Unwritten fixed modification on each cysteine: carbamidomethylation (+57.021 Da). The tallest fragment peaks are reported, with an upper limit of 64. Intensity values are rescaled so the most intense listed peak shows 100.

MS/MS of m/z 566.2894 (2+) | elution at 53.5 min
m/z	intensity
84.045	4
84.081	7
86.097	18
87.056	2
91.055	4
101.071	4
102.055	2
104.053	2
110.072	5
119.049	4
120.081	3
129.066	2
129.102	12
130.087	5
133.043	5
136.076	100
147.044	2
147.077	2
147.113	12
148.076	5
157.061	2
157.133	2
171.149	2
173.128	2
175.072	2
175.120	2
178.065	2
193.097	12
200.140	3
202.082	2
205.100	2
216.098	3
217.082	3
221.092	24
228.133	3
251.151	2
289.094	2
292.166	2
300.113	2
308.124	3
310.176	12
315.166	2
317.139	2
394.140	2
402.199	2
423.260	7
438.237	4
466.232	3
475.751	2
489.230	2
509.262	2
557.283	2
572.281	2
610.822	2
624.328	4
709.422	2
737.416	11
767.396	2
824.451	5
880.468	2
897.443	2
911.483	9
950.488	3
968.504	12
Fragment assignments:
y1+	147.11
y2+	310.18
y3+	423.26
y6+	737.42
y7+	824.45
y8+	911.48
y9+	968.50
b2+	221.09
b3+	308.12
y1-H2O+	129.10
y1-NH3+	130.09
y2-H2O+	292.17
y9-H2O+	950.49
y9-H2O++	475.75
a2+	193.10
parent-H2O++	557.28
SS-CO internal	147.08
SS-H2O internal	157.06
SS internal	175.07
NI-CO internal	200.14
SN internal	202.08
NI internal	228.13
SNI internal	315.17
SSNI internal	402.20
Imm-K-NH3	84.08
Imm-L/I	86.10
Imm-N	87.06
Imm-Y	136.08
Interpretation: YGSSSNIIYK [almost certain, 99%]
Molecular formula: C51H78N12O17 | Mass error: +3.1 ppm | Explained intensity: 74% | Bonds covered: 7 of 9 | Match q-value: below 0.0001 | Measured neutral mass: 1130.564 Da | Residues the ladder does not order: S5-I7

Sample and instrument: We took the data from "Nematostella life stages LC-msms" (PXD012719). The sample was prepared from Nematostella vectensis. For digestion, trypsin was used. Note that the data were acquired on Q Exactive with HCD fragmentation.